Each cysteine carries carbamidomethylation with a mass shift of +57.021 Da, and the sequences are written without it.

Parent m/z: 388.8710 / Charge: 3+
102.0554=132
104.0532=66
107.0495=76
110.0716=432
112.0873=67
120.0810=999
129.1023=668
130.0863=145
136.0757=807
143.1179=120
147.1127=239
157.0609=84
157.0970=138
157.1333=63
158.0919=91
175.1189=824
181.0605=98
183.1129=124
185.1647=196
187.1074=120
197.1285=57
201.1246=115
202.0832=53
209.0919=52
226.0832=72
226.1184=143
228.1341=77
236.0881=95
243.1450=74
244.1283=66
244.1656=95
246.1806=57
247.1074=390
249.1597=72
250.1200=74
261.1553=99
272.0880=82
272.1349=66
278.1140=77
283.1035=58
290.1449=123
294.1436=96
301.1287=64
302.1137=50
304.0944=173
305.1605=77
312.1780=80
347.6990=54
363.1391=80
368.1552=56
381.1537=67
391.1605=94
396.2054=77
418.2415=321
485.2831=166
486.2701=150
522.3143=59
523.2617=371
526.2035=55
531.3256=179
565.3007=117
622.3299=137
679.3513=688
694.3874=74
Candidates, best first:
1. ENLNYIKDR	confident
Modified residues: none
Calculated mass: 1163.5935 Da
Precursor error: -2.0 ppm
Explained intensity: 27%
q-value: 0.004
Observed mass: 1163.591 Da
Ion assignments: 102.0554 a1; 112.0873 imm(R-NH3); 136.0757 imm(Y); 158.0919 y1-NH3; 175.1189 y1; 226.0832 b2-H2O; 272.1349 y2-H2O; 290.1449 y2; 347.6990 y5 2+; 396.2054 y6-NH3 2+; 418.2415 y3; 531.3256 y4; 694.3874 y5

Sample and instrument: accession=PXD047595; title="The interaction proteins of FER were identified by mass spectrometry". The sample was obtained from Arabidopsis thaliana. Recorded for this sample: genotype: FER-GFP transgenic; treatment: FER-GFP pull-down. Peptides were produced with trypsin as the protease. The spectra come from Q Exactive Plus, and fragmentation was by HCD.